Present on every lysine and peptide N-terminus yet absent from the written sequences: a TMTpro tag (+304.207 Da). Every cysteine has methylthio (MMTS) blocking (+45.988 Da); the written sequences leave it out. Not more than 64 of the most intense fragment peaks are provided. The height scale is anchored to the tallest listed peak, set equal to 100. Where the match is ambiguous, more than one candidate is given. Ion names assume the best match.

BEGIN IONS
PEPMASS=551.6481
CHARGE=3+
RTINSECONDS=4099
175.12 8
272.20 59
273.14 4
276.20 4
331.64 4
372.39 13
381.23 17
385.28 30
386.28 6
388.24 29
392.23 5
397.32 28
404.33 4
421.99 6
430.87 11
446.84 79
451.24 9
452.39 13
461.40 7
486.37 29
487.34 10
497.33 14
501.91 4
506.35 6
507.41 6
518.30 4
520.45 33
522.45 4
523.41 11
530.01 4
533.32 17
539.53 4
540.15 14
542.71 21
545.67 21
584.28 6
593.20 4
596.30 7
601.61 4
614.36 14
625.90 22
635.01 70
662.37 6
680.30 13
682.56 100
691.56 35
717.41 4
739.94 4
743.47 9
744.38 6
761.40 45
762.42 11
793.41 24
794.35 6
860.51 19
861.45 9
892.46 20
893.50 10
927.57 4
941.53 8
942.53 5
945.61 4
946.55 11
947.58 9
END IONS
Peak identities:
682.56,b10-H2O++
446.84,b6++
635.01,b9++
272.20,y2
761.40,y6
691.56,b10++
520.45,b7++
385.28,y3
486.37,y4
793.41,b5
625.90,b9-H2O++
545.67,prec-H2O+++
892.46,b6
860.51,y7
381.23,y6++
614.36,y5
680.30,b4
372.39,y6-H2O++
430.87,y7++
762.42,y6 13C
893.50,b6 13C
451.24,a2
861.45,y7 13C
175.12,y1
596.30,y5-H2O
662.37,b4-H2O
584.28,b8++
794.35,b5 13C
386.28,y3 13C
392.23,b1
739.94,b11++
593.20,b3
Assignment: SSNSLVFQTLPR
Est. probability: 99%
Other possibilities: n/a
Modifications: only the fixed ones
Explained intensity: 72%
Backbone bonds with an ion: 10 of 11
Precursor neutral mass: 1651.922 Da

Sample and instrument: The biological material was derived from Homo sapiens. The study used BioID proximity labelling to identify proteins near the receptor tyrosine kinase ALK in neuroblastoma cells. Cells expressing inducible ALK-BirA* fusions were stimulated with ALKAL ligands with or without the ALK inhibitor lorlatinib. Biotinylated proteins were pulled down and quantified by TMT multiplexing. Recorded for this sample: strain: neuroblastoma cell line expressing inducible ALK-BirA*; material: cells; extract: streptavidin pull-down of biotinylated proteins. Protease used: trypsin. Spectra from Orbitrap Fusion Lumos, fragmentation method CID. Fragment masses are of low resolution, good to about 0.5 m/z.